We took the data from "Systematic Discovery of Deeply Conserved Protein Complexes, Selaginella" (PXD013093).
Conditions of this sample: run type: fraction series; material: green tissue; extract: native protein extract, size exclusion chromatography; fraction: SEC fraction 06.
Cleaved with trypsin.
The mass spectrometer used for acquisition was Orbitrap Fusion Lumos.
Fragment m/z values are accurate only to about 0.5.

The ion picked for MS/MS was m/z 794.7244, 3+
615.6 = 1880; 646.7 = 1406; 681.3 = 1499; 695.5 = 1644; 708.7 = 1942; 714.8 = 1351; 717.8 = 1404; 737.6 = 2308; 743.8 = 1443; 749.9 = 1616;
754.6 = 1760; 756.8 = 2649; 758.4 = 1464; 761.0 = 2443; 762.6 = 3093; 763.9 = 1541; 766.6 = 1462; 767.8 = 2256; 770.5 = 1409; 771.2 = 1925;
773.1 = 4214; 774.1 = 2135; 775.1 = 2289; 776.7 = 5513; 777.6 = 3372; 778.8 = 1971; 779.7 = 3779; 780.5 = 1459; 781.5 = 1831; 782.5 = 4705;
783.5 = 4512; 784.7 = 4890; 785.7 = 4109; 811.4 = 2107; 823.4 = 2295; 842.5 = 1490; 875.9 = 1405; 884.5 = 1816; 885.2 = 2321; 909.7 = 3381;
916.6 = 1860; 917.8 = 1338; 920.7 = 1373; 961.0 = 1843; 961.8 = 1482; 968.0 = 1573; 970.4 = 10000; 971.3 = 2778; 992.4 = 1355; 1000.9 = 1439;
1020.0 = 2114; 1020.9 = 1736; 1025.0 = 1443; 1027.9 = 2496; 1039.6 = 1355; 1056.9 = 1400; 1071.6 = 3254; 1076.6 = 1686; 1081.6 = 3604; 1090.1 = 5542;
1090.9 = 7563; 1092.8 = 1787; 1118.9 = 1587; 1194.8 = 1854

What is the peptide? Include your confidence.
AGLSDPNRPIASFM(ox)FM(ox)GPTGVGK (very high, 99%)

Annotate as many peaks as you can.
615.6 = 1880 n/a; 646.7 = 1406 n/a; 681.3 = 1499 y13++; 695.5 = 1644 n/a; 708.7 = 1942 n/a; 714.8 = 1351 n/a; 717.8 = 1404 n/a; 737.6 = 2308 b14++; 743.8 = 1443 n/a; 749.9 = 1616 n/a;
754.6 = 1760 n/a; 756.8 = 2649 n/a; 758.4 = 1464 n/a; 761.0 = 2443 n/a; 762.6 = 3093 y8; 763.9 = 1541 n/a; 766.6 = 1462 n/a; 767.8 = 2256 n/a; 770.5 = 1409 n/a; 771.2 = 1925 n/a;
773.1 = 4214 n/a; 774.1 = 2135 n/a; 775.1 = 2289 n/a; 776.7 = 5513 n/a; 777.6 = 3372 n/a; 778.8 = 1971 n/a; 779.7 = 3779 n/a; 780.5 = 1459 n/a; 781.5 = 1831 n/a; 782.5 = 4705 n/a;
783.5 = 4512 n/a; 784.7 = 4890 n/a; 785.7 = 4109 n/a; 811.4 = 2107 b8; 823.4 = 2295 n/a; 842.5 = 1490 n/a; 875.9 = 1405 n/a; 884.5 = 1816 b16++; 885.2 = 2321 n/a; 909.7 = 3381 y9;
916.6 = 1860 n/a; 917.8 = 1338 n/a; 920.7 = 1373 n/a; 961.0 = 1843 n/a; 961.8 = 1482 n/a; 968.0 = 1573 n/a; 970.4 = 10000 y18++; 971.3 = 2778 n/a; 992.4 = 1355 n/a; 1000.9 = 1439 n/a;
1020.0 = 2114 n/a; 1020.9 = 1736 n/a; 1025.0 = 1443 n/a; 1027.9 = 2496 n/a; 1039.6 = 1355 n/a; 1056.9 = 1400 n/a; 1071.6 = 3254 n/a; 1076.6 = 1686 n/a; 1081.6 = 3604 n/a; 1090.1 = 5542 b21++;
1090.9 = 7563 n/a; 1092.8 = 1787 n/a; 1118.9 = 1587 n/a; 1194.8 = 1854 n/a

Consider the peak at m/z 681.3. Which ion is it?
m/z 681.3 represents y13++, namely the last 13 residues (ASFMFMGPTGVGK), charge 2+.

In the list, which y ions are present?
y8, y9, y13 and y18.

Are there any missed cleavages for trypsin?
None.

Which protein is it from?
Clp R domain-containing protein (SELMODRAFT_411118, D8RGM6), residues 775 to 797 (shared; other genes: 3).